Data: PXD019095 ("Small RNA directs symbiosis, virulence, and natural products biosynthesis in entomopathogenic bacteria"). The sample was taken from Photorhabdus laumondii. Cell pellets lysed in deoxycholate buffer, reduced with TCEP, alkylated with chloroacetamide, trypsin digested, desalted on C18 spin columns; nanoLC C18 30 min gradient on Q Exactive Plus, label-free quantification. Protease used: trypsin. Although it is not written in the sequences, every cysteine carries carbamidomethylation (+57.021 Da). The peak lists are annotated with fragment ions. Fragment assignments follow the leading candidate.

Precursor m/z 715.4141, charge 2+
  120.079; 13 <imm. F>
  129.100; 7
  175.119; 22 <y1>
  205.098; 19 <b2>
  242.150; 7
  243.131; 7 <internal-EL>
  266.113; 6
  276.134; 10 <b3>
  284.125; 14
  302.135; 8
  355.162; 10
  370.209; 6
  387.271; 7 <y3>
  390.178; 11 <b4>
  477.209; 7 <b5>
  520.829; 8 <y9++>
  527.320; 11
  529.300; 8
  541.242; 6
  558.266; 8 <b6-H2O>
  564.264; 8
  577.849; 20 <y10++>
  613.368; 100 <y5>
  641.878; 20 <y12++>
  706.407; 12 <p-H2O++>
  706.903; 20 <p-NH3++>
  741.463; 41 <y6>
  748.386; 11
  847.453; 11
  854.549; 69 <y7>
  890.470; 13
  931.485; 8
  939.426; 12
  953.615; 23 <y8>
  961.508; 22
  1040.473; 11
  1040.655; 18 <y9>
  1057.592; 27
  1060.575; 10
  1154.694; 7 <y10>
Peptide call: FGANSVLKPELVR 99%
Modifications: none; Formula: C65H108N18O18; Calculated monoisotopic mass: 1428.8089 Da; Precursor error: +3.3 ppm; Matched intensity: 67%; Bond coverage: 10 of 12; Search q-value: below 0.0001; Protein: Glycerol-3-phosphate dehydrogenase (GPY51_18665, A0A6L9JSN5); Protein positions: 125-137; Species: Photorhabdus laumondii; Neutral mass: 1428.814 Da